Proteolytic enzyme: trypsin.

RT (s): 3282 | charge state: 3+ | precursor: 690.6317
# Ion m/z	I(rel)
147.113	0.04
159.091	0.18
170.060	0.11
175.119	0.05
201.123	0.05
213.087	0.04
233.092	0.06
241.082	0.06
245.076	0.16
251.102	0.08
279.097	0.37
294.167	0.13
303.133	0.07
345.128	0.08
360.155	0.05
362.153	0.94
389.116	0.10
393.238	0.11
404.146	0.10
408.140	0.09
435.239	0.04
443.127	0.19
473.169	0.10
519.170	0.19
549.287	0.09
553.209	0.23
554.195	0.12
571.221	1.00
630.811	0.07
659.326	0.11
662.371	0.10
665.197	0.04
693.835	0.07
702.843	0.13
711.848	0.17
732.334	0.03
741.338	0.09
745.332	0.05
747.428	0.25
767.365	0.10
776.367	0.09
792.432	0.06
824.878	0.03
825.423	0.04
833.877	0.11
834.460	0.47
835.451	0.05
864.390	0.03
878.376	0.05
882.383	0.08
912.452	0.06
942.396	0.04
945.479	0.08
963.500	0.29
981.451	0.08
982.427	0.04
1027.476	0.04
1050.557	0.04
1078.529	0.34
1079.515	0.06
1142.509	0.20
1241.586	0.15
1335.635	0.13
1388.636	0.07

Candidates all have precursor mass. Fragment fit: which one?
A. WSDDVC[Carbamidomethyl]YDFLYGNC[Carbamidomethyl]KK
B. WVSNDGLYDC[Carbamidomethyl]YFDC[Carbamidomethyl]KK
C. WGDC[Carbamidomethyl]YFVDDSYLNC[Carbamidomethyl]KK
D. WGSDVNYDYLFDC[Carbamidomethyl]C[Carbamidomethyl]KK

It is C, WGDC[Carbamidomethyl]YFVDDSYLNC[Carbamidomethyl]KK. b and y ions matched to peaks: 4 for A, 3 for B, 13 for C and 3 for D.

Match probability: 98%
Peak labels: 147.113 is y1 | 435.239 is y3 | 549.287 is y4 | 662.371 is y5 | 825.423 is y6 | 912.452 is y7 | 1027.476 is y8 | 1142.509 is y9 | 1241.586 is y10 | 1388.636 is y11 | 776.367 is y12²⁺ | 942.396 is y15²⁺ | 519.170 is b4 | 767.365 is y12-H2O²⁺ | 159.091 is immonium W